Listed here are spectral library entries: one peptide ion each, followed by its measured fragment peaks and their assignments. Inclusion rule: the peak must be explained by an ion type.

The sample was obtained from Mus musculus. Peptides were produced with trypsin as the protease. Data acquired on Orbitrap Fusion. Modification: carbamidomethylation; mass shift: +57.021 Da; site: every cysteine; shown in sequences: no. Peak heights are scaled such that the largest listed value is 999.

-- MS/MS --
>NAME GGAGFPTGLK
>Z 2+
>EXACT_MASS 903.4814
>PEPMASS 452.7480
#m/z Intensität Zuordnung
120.081 420 immonium F
129.065 44 internal-GA
129.102 200 y1-H2O
130.086 90 y1-NH3
147.113 196 y1
168.076 26 b3-H2O
171.113 35 internal-GL
177.102 151 internal-GF-CO
186.088 129 b3
199.107 44 internal-PT
205.097 82 internal-GF
215.114 51 a4
238.118 62 internal-PTG-H2O
243.108 116 b4
256.130 111 internal-PTG
258.165 58 y5^2+
260.196 38 y2
317.219 165 y3
369.214 143 internal-PTGL
400.253 32 y4-H2O
418.266 123 y4
497.308 83 y5-H2O
515.319 999 y5
662.385 186 y6
719.409 413 y7
Confidence: 99%

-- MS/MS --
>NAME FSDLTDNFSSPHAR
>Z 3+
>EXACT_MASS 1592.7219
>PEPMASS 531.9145
#m/z Intensität Zuordnung
120.081 999 immonium F
175.119 291 y1
207.112 207 a2
235.107 129 b2
246.156 69 y2
350.136 208 b3
401.206 56 y7^2+
480.267 262 y4
549.289 241 y5-H2O
567.302 182 y5
654.333 404 y6
801.400 149 y7
915.444 111 y8
1030.477 107 y9
1131.526 88 y10
Confidence: 99%